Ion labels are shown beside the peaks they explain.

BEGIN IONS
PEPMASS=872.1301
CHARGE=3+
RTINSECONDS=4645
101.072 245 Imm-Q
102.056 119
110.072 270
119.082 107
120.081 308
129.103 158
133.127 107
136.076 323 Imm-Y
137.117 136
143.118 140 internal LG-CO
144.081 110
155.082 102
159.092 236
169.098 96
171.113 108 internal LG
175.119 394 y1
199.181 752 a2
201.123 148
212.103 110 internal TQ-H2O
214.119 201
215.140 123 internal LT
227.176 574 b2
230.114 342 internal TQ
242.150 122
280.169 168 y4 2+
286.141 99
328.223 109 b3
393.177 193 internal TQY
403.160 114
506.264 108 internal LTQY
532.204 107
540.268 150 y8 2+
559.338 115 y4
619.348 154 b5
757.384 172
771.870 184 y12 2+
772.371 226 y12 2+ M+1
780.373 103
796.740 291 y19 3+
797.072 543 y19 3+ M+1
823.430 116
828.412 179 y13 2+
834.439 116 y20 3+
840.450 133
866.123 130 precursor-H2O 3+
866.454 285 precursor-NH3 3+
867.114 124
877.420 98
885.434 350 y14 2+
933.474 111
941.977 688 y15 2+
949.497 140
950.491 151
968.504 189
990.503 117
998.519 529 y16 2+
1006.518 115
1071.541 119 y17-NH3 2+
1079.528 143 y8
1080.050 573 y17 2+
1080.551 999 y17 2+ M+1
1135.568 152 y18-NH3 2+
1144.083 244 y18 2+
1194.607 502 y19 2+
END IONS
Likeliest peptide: LLTQYILNLGKYDQNYDIRDR [99%]
PTMs: none
Calculated mass: 2613.3551 Da
Precursor error: +5.1 ppm
Matched intensity: 72%
Bond coverage: 12 of 20
Order taken from the database: G10-D13, Q14-D17, I18-D20

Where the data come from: The sample originates from Homo sapiens. The sample: extract: whole proteome; method: triplex SILAC (light/medium/heavy), basic reversed-phase fractionation, Q Exactive; silac mix: light DMSO, medium lenalidomide 1 uM, heavy lenalidomide 10 uM; fraction: 11. Digestion: trypsin. Fragmented by HCD.